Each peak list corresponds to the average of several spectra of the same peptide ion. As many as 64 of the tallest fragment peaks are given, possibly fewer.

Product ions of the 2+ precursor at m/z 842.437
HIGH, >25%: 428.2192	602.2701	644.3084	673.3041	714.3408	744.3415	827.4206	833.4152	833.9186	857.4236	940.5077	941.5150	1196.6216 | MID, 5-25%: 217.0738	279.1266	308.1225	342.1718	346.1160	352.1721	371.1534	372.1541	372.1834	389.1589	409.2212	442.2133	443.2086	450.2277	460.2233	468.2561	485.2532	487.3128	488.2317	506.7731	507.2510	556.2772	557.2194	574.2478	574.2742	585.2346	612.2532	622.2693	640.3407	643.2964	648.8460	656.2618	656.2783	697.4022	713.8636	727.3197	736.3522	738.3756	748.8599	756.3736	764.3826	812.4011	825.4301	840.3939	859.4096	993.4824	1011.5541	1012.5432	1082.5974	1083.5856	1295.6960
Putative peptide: TASEVNAAILASQSHGK (confident)
Modified residues: none | Calculated mass: 1682.8588 Da | Bonds covered: 11 of 16 | Residues whose order the peaks leave open: T1-A2, S3-E4, S14-K17
Ion assignments:
371.1534	b_4-H2O
389.1589	b_4
428.2192	y_4
488.2317	b_5
556.2772	y_5
574.2742	a_6
585.2346	b_6-NH3
602.2701	b_6
643.2964	y_6
656.2783	b_7-NH3
673.3041	b_7
714.3408	y_7
727.3197	b_8-NH3
744.3415	b_8
756.3736	y_15^2
827.4206	y_8
833.4152	precursor-H2O^2
833.9186	precursor-NH3^2
840.3939	b_9-NH3
857.4236	b_9
940.5077	y_9
1011.5541	y_10
1012.5432	y_10+i
1082.5974	y_11
1083.5856	y_11+i
1196.6216	y_12
1295.6960	y_13

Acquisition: Source species: Zea mays. Acquired with CID fragmentation.